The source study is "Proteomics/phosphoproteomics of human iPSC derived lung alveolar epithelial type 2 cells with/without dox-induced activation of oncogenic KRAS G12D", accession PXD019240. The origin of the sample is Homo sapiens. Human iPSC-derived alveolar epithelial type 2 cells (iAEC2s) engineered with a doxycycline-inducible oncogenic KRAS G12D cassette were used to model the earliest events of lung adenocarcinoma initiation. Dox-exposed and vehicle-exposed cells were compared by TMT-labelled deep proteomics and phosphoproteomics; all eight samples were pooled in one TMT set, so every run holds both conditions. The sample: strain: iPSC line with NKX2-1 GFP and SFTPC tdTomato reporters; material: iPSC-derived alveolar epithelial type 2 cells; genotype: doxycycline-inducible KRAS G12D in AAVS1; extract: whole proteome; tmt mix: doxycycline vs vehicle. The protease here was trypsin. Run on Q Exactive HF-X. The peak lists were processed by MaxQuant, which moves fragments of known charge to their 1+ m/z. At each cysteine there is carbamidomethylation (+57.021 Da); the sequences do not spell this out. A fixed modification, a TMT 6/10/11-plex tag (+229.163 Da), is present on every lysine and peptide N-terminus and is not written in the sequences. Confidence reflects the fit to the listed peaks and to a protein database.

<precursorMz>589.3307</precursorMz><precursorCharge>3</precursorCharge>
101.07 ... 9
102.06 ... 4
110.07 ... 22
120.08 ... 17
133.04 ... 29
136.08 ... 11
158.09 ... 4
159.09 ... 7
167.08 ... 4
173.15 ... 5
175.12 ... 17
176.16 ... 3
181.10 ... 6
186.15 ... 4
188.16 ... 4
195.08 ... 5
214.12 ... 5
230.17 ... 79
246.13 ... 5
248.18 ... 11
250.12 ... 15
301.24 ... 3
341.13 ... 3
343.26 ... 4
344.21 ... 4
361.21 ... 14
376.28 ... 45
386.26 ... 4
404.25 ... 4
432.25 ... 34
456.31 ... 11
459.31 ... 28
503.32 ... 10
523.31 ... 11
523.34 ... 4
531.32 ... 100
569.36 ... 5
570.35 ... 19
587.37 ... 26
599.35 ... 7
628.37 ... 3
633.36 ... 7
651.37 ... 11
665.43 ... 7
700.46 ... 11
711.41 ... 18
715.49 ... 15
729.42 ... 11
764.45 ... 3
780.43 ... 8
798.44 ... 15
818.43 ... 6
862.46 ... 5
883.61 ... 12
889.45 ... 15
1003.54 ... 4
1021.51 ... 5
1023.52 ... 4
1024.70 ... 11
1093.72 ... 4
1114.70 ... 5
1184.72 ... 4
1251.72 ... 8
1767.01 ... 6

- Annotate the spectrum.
  376.28  y1 +K
523.31  y2 +M[Oxidation]
651.37  y3 +Q
764.45  y4 +L
361.21  b1 +M
432.25  b2 +A
531.32  b3 +V
628.37  b4 +P
729.42  b5 +T
889.45  b6 +C
459.31  y2-CH4SO
587.37  y3-CH4SO
633.36  y3-H2O
700.46  y4-CH4SO
711.41  b5-H2O
404.25  a2
503.32  a3
101.07  imm(Q)
133.04  imm(C(cam))
230.17  tag ion

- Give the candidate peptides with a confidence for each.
  1. MAVPTCLLQM[Oxidation]K (prob. 99%)

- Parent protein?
  COMM domain-containing protein 9 (COMMD9, Q9P000), residues 142 to 152.

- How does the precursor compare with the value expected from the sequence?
  The computed m/z is 589.3308; the error is therefore -0.2 ppm.

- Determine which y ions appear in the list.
  y1, y2, y3 and y4.

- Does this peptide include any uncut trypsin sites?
  Missed sites: 0.